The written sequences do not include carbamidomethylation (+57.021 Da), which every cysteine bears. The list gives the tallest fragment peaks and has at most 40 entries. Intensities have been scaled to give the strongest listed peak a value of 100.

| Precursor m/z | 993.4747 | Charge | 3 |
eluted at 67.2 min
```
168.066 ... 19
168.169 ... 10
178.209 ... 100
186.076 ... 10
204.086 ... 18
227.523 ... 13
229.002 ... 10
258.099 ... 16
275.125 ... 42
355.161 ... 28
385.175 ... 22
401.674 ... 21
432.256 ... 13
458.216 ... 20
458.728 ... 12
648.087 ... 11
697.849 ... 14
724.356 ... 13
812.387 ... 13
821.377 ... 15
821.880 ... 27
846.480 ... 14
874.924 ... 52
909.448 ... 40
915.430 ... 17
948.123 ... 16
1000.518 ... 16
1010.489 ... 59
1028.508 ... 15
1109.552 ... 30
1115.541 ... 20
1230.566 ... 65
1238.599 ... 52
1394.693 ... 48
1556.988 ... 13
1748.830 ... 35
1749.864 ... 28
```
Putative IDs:
1. HHQGPMNLLSDPEQGVEVTGQYEREK: 0.99
Modifications: none | Precursor mass error: +1.2 ppm | Backbone bonds with an ion: 14 of 25 | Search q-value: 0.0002
Annotation: b11+ 1230.566 | y8+ 1010.489 | y15++ 874.924 | y10+ 1238.599 | y12+ 1394.693 | b2+ 275.125 | y7+ 909.448 | y15+ 1748.830 | y9+ 1109.552 | int(PEQ) 355.161 | b15++ M+1 821.880 | b3-H2O+ 385.175 | b7++ 401.674 | b10+ 1115.541 | b8++ 458.216 | b8+ 915.430 | a9+ 1000.518 | b9+ 1028.508 | b15++ 821.377 | y12++ 697.849 | y3+ 432.256 | y5+ 724.356

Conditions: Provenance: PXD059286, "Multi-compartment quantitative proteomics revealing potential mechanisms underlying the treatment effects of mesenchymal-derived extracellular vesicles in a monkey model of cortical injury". The sample was sourced from Macaca mulatta. The sample: material: depleted plasma; health: cortical injury of primary motor cortex; time: 14 days after injury (before second infusion). The sample was digested using trypsin. The peptide ions were fragmented by HCD; the mass spectrometer was Orbitrap Fusion Lumos.